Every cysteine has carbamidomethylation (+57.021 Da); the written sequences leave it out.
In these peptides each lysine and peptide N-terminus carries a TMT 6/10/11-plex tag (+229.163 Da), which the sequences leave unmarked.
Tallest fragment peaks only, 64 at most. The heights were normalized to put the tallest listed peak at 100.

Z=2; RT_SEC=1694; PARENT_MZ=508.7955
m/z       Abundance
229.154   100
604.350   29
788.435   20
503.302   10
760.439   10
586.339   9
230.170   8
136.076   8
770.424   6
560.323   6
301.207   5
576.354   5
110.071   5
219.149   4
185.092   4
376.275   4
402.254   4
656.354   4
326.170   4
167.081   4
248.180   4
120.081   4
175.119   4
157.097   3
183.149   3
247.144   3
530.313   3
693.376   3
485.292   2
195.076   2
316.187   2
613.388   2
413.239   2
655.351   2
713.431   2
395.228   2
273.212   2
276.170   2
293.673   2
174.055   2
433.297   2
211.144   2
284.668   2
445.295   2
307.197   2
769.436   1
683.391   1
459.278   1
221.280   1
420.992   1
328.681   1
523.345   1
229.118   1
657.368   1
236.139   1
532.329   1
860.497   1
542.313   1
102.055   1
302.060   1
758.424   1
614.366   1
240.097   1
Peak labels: y2 at 229.154 | y3 at 316.187 | y4 at 413.239 | b1 at 301.207 | b2 at 402.254 | b3 at 503.302 | b4 at 604.350 | b6 at 788.435 | y2-H2O at 211.144 | y4-H2O at 395.228 | b3-H2O at 485.292 | b4-H2O at 586.339 | b5-H2O at 683.391 | b6-H2O at 770.424 | a1 at 273.212 | a4 at 576.354 | a6 at 760.439 | int PS-CO at 157.097 | int PS-H2O at 167.081 | int PS at 185.092 | cleaved tag at 230.170
What it could be:
1. ATTTPSPL 0.99
PTMs: only the fixed ones
Molecular formula: C42[13C]4H78N9[15N]O15
Theoretical neutral mass: 1015.5753 Da
Precursor error: +1.2 ppm
Cleavages seen: 6 of 7
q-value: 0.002
Protein match: TolA protein (E8L03_06080, A0ABX6NFF7)
Location: 7-14
Measured neutral mass: 1015.576 Da

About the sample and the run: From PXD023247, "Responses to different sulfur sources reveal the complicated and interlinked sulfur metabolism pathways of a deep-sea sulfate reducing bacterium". Biological source: Oceanidesulfovibrio marinus. The sample: run type: fraction series; strain: CS1; material: cells. Enzyme used for proteolysis: trypsin. Instrument used: Q Exactive Plus. Fragmentation used: HCD.